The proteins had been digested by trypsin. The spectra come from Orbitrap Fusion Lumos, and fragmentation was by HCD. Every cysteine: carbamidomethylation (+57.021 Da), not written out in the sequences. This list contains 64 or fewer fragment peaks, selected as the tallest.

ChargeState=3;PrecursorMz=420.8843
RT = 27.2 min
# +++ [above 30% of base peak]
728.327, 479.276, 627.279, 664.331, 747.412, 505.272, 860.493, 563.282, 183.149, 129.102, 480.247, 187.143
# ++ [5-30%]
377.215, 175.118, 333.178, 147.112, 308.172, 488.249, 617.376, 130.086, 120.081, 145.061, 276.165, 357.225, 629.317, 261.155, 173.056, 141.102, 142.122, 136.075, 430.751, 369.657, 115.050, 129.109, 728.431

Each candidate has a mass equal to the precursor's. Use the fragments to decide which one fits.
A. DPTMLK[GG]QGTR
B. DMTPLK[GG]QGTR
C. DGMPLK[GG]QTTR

C, peptide DGMPLK[GG]QTTR.

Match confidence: secure
Ions assigned: 145.061 a2, 173.056 b2, 175.118 y1, 276.165 y2, 377.215 y3, 430.751 y6++, 479.276 y7++, 488.249 y4-NH3, 505.272 y4, 747.412 y5, 860.493 y6